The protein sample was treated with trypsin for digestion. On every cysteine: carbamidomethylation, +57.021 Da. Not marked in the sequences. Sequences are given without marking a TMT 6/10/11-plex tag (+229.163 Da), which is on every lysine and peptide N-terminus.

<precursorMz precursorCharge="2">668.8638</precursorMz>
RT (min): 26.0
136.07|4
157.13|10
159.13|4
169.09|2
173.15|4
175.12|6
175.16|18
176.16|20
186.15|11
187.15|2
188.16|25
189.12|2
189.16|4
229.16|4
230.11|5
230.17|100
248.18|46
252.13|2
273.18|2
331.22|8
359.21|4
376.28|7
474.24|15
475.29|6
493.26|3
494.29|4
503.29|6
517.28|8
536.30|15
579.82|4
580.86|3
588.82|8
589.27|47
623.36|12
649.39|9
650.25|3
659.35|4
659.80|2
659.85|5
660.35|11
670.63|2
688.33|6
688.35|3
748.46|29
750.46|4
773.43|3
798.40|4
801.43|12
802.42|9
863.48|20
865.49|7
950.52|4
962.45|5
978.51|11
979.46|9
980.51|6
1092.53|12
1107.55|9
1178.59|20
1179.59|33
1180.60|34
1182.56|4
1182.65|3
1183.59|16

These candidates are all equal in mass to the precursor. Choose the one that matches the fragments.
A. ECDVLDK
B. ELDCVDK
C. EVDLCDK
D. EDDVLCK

The answer is EDDVLCK, option D.

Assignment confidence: near certain
Fragment ions: cleaved tag = 230.17; a1+ = 331.22; b1+ = 359.21; y1+ = 376.28; b2+ = 474.24; y2+ = 536.30; b3+ = 589.27; y3+ = 649.39; p-H2O++ = 659.85; p-NH3++ = 660.35; b4+ = 688.33; y4+ = 748.46; b5+ = 801.43; y5+ = 863.48; y6+ = 978.51